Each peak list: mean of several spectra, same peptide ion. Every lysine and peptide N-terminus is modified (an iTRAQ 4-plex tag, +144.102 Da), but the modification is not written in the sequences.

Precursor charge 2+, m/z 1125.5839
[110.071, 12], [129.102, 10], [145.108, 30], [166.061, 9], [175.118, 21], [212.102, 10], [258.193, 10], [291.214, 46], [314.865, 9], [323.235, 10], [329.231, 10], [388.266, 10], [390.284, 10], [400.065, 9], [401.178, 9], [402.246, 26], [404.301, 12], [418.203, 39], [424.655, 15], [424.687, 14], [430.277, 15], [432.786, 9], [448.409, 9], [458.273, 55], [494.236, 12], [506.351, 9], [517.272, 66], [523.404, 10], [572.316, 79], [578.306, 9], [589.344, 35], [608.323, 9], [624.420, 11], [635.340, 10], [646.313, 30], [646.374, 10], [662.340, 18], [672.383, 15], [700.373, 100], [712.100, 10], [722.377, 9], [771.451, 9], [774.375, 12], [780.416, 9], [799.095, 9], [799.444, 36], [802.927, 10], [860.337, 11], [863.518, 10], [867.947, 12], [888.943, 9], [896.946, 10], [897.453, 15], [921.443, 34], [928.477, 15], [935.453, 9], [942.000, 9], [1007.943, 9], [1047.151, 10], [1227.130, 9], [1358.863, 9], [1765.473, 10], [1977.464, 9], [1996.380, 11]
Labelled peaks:
ion	m/z
b5	700.373
b4	572.316
y4	517.272
b3	458.273
y3	418.203
b6	799.444
y7	921.443
whole tag	145.108
y5	646.313
internal EK	402.246
y1	175.118
y13^2+ isotope	897.453
a5	672.383
b7	928.477
a3	430.277
y6	774.375
b1	258.193
b2	329.231
b11^2+	802.927
y13^2+	896.946
y3-17	401.178
a6	771.451
Match: LAENQVEKEFQEVNER, probability 99%
Mods: only the fixed ones; Cleavages seen: 13 of 15

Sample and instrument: The sample was sourced from Plasmodium falciparum. Ions fragmented via HCD.